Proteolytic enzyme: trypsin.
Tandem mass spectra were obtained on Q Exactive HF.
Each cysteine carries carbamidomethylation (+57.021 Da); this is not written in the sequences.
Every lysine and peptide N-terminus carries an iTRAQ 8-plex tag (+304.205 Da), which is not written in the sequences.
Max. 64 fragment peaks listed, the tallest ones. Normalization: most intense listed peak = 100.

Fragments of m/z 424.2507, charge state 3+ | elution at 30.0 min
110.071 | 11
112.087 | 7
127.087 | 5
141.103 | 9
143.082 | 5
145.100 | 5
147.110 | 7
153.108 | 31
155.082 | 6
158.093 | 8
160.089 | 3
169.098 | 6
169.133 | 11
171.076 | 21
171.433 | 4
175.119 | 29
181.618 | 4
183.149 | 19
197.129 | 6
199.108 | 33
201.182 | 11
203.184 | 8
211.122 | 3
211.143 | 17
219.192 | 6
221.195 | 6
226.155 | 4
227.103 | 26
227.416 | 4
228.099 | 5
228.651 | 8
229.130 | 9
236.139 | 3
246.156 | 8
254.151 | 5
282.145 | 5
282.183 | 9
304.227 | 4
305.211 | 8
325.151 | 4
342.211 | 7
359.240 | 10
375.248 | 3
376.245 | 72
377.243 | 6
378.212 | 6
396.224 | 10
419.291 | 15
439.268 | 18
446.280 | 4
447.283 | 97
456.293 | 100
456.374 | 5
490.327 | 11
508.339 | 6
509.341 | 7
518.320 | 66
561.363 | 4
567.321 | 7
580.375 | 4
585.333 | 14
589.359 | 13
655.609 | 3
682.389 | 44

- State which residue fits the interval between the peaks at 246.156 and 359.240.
  gap=113.084; residue=leucine or isoleucine (L/I); residue mass=113.084

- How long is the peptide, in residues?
  It has 10 residues.

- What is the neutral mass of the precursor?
  M = (m/z − 1.00728) × 3 = 1269.730 Da.

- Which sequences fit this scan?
  AAAAPEPLAR, very strong, 99%

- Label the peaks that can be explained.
  175.119 -> y1, 246.156 -> y2, 359.240 -> y3, 456.293 -> y4, 228.651 -> y4^2+, 585.333 -> y5, 682.389 -> y6, 376.245 -> b1, 447.283 -> b2, 518.320 -> b3, 589.359 -> b4, 158.093 -> y1-NH3, 229.130 -> y2-NH3, 342.211 -> y3-NH3, 439.268 -> y4-NH3, 567.321 -> y5-H2O, 419.291 -> a2, 490.327 -> a3, 561.363 -> a4, 141.103 -> internal AP-CO, 143.082 -> internal AA, 169.098 -> internal AP, 183.149 -> internal PL-CO, 199.108 -> internal PE-CO, 211.143 -> internal PL, 227.103 -> internal PE, 282.183 -> internal PLA, 112.087 -> imm R-NH3, 305.211 -> cleaved tag

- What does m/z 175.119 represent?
  The ion observed at m/z 175.119 is y1. It represents the last residue (R), charge 1+.

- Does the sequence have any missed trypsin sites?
  Zero.

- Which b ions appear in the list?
  b1, b2, b3 and b4.